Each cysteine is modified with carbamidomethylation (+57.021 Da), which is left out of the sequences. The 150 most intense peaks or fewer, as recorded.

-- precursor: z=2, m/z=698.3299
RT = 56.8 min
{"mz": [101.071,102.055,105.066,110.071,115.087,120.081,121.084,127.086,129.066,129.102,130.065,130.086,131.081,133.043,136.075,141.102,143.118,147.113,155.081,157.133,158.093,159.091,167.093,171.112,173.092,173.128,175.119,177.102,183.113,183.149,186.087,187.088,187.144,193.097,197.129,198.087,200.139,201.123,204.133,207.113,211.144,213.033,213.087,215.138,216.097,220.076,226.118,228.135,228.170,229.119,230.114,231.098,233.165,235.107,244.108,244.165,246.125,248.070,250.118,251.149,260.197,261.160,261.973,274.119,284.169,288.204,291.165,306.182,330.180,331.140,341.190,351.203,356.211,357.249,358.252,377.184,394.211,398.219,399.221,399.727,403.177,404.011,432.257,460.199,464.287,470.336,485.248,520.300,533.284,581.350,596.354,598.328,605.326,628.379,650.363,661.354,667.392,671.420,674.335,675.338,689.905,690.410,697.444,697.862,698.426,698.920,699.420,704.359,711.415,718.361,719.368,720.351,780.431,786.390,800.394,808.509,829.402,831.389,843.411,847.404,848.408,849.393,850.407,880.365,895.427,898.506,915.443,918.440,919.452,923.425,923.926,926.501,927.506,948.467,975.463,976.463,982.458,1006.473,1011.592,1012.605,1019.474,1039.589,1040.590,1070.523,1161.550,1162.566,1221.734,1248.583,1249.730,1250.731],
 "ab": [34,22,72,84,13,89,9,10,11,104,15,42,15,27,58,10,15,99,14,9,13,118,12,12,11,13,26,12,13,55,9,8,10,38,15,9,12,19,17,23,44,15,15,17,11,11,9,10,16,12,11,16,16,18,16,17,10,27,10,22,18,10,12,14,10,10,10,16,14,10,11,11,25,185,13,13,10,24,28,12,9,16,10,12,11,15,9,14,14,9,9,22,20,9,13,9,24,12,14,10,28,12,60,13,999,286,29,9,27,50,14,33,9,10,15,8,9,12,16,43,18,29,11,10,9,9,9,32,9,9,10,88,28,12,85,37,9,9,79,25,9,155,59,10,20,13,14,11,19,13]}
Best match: FSWGAEGQRPGFG
Probability: 95%
Calculated monoisotopic mass: 1394.6367 Da
Mass error: +6.1 ppm
Protein match: Myelin basic protein (MBP, P02686)
Neutral mass: 1394.645 Da
Cleavage: one end was not made by the enzyme
Order taken from the database: G7-Q8, P10-G13
Fragment matches: imm(Q) at 101.071, imm(E) at 102.055, imm(F) at 120.081, imm(F) 13C at 121.084, imm(W) at 159.091, a2 at 207.113, b2 at 235.107, y4 at 377.184, b3-H2O at 403.177, b4-H2O at 460.199, y5 at 533.284, y7 at 718.361, y7 13C at 719.368, y8-H2O at 829.402, y8 at 847.404, y8 13C at 848.408, y9 at 918.440, y10 at 975.463, y10 13C at 976.463, b9 at 1019.474, y11 at 1161.550, y12 at 1248.583

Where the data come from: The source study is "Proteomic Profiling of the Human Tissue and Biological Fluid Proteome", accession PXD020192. The sample was taken from Homo sapiens. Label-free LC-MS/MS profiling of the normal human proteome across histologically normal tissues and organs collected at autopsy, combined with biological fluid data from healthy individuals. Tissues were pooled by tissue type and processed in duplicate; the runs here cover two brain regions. The sample: material: medulla oblongata; clinical group: normal. Cleavage enzyme: trypsin. Spectra were acquired by HCD fragmentation; the instrument was Q Exactive HF.